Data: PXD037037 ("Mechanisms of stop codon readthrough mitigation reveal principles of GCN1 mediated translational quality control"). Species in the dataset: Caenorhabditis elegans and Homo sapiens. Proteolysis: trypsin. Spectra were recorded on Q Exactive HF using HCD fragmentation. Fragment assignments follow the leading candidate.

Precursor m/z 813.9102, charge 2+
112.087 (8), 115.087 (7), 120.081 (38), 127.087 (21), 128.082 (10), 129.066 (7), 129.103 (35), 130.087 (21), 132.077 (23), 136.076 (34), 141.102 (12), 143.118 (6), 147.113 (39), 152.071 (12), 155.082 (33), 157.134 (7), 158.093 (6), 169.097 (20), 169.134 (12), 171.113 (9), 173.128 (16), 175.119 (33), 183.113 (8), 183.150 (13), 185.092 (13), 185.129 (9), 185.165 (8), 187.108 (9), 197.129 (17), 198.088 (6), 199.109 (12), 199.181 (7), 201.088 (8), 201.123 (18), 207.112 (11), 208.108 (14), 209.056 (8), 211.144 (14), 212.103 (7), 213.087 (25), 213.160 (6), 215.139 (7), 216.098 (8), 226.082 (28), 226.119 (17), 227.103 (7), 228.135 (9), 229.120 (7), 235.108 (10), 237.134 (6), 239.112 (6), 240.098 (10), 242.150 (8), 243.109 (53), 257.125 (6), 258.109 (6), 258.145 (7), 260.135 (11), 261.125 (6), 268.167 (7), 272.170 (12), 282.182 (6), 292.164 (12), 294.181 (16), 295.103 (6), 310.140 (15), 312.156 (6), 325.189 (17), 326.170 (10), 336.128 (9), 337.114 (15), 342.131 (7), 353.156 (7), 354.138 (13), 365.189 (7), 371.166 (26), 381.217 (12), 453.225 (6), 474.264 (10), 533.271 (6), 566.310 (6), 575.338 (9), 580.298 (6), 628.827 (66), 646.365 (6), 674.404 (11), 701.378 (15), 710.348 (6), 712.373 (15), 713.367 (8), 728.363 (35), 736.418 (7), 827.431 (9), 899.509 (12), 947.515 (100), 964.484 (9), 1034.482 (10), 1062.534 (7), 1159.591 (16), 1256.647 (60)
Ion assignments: y8 at 947.515; y11^2+ at 628.827; y11 at 1256.647; b2 at 243.109; Imm-F at 120.081; y1 at 175.119; b2-NH3 at 226.082; b3 at 371.166; y10 at 1159.591; PPD internal at 310.140; b3-NH3 at 354.138; y8^2+ at 474.264; Imm-R-NH3 at 112.087; y6 at 736.418; y9 at 1062.534; b3-H2O at 353.156; y1-NH3 at 158.093; y10^2+ at 580.298; y3 at 453.225; y4 at 566.310
Best hit: NQQPPDPNGILFMR
Estimated confidence: very strong, 99%
Monoisotopic mass: 1625.7984 Da
Mass error: +4.6 ppm
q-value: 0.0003
Residues the ladder does not order: N1-Q2, P7-N8, G9-I10, F12-M13